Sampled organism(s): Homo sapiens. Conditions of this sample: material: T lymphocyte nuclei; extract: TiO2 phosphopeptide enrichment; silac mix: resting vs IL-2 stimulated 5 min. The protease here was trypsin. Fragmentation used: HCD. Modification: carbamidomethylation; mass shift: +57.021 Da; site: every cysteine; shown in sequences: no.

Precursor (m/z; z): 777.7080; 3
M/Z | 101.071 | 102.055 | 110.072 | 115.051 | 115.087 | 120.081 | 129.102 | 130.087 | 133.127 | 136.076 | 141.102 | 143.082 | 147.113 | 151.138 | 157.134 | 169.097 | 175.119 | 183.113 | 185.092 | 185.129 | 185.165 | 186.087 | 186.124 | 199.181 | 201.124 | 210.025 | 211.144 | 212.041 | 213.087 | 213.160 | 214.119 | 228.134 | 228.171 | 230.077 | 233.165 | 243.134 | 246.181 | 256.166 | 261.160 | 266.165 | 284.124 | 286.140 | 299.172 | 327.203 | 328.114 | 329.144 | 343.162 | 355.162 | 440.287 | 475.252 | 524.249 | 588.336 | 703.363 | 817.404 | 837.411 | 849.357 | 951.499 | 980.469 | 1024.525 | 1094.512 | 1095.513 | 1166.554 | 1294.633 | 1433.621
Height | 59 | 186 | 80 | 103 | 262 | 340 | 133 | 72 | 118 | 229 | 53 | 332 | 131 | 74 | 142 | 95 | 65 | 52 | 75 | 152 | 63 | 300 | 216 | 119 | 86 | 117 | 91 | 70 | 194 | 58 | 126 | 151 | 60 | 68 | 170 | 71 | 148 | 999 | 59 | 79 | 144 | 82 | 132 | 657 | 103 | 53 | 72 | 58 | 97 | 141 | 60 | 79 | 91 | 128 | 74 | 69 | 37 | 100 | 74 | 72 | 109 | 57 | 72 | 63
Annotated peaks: 147.113 -> y1 +K, 246.181 -> y2 +V, 475.252 -> y4 +ND, 588.336 -> y5 +I, 703.363 -> y6 +D, 817.404 -> y7 +N, 980.469 -> y8 +Y, 1094.512 -> y9 +N, 143.082 -> b1 +[Carbamyl]-V, 256.166 -> b2 +I, 327.203 -> b3 +A, 440.287 -> b4 +I, 129.102 -> y1-18, 130.087 -> y1-17, 115.087 -> a1, 228.171 -> a2, 157.134 -> int(IA-28), 185.092 -> int(DP-28), 185.129 -> int(IA), 186.087 -> int(AN), 186.124 -> int(NV-28), 213.087 -> int(DP), 214.119 -> int(NV), 228.134 -> int(IN), 230.077 -> int(ND), 284.124 -> int(PDA), 299.172 -> int(AIN), 328.114 -> int(DDP), 329.144 -> int(NVD), 343.162 -> int(NDI), 355.162 -> int(PDAA), 136.076 -> imm Y
Best hit: [Carbamyl]-VIAINVDDPDAANYNDINDVK (prob. 0.99)
Mods: carbamylation on the N-terminus
Precursor mass error: -0.2 ppm
Share of listed intensity explained: 66%
Backbone bonds with an ion: 12 of 20
Protein match: Inorganic pyrophosphatase (PPA1, Q15181)
Location: 156-176